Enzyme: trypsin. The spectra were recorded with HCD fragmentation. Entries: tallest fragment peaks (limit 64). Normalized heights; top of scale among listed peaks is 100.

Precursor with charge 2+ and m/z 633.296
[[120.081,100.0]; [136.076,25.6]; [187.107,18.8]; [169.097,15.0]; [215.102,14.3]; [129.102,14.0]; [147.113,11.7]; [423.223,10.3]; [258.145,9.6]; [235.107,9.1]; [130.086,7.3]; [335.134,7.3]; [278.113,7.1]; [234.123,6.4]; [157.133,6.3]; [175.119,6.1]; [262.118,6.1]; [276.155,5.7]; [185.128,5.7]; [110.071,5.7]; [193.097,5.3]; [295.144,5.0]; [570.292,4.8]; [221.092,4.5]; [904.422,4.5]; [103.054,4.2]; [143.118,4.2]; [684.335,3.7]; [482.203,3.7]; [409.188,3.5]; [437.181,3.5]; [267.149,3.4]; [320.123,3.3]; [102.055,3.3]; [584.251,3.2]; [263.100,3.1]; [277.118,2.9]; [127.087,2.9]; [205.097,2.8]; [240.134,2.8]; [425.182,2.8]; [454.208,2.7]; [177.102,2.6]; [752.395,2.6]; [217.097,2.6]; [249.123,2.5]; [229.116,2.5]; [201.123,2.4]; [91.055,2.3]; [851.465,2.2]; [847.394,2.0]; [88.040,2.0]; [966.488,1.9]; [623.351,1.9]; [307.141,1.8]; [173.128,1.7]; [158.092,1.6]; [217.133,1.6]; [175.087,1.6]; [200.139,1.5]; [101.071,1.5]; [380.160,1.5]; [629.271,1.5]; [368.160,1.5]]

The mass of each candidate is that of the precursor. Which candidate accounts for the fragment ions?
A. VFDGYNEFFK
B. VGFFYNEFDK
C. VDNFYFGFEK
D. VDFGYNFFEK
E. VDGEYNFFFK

D
Matched b and y ions stand at 5 for A, 1 for B, 4 for C, 8 for D and 2 for E.

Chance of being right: 0.99
Assignments: imm. D = 88.040 | imm. E = 102.055 | imm. F = 120.081 | y1-H2O = 129.102 | y1-NH3 = 130.086 | imm. Y = 136.076 | y1 = 147.113 | int. FG-CO = 177.102 | a2 = 187.107 | int. GY-CO = 193.097 | int. FG = 205.097 | b2 = 215.102 | int. GY = 221.092 | int. NF-CO = 234.123 | int. DF-CO = 235.107 | int. FE-CO = 249.123 | y2-H2O = 258.145 | int. NF = 262.118 | int. DF = 263.100 | int. FF-CO = 267.149 | y2 = 276.155 | int. FE = 277.118 | int. YN = 278.113 | int. FF = 295.144 | int. DFG = 320.123 | int. GYN = 335.134 | int. FGY = 368.160 | int. NFF = 409.188 | y3 = 423.223 | int. YNF = 425.182 | int. FGYN = 482.203 | y4 = 570.292 | y5 = 684.335 | y6 = 847.394 | y7 = 904.422